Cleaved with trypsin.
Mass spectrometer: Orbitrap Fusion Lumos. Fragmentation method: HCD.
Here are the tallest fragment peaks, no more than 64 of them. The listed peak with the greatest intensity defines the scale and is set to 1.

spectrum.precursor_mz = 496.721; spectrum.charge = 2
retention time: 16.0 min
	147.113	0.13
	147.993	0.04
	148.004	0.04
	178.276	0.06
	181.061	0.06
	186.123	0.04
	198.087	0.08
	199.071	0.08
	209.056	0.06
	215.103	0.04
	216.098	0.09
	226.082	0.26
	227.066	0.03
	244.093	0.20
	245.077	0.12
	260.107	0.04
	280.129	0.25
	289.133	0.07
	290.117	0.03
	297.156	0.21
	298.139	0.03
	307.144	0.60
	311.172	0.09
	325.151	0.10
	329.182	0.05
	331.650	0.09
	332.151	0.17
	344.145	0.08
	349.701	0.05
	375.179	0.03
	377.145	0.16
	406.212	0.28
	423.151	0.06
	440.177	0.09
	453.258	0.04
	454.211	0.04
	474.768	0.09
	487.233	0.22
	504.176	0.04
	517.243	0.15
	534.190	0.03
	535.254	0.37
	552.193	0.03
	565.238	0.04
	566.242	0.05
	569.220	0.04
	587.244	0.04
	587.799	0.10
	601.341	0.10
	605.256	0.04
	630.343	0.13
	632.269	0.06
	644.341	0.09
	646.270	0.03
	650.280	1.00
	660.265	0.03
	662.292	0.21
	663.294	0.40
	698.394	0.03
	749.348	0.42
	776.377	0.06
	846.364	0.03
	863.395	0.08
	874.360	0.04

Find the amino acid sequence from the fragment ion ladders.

In neutral form, the 2+ precursor at m/z 496.721 has a mass of 991.427 Da.

Take water plus a proton (19.018) as the start and read the y series from the C-terminus:
y1 147.113: +128.095 = K
y2 307.144: +160.031 = C(+57.02)
y3 406.212: +99.068 = V
y4 535.254: +129.042 = E
y5 650.280: +115.026 = D
y6 749.348: +99.068 = V
y7 863.395: +114.047 = N
MH+ exceeds the last y ion by 129.04, corresponding to E

Peptide: ENVDEVC(cam)K | calculated mass: 991.428 Da.

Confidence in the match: 99%
Fragment matches: 650.28 [y5], 307.14 [y2], 749.35 [y6], 535.25 [y4], 406.21 [y3], 226.08 [b2-H2O], 244.09 [b2], 517.24 [y4-H2O], 147.11 [y1], 245.08 [int(DE)], 325.15 [b3-H2O], 216.10 [a2], 440.18 [b4-H2O], 863.40 [y7], 344.15 [int(VDE)], 289.13 [y2-H2O], 632.27 [y5-H2O], 215.10 [int(VD)], 260.11 [int(VC(cam))], 569.22 [b5-H2O], 504.18 [int(DEVC(cam))], 290.12 [y2-NH3], 846.36 [y7-NH3], 375.18 [y6++], 227.07 [b2-NH3]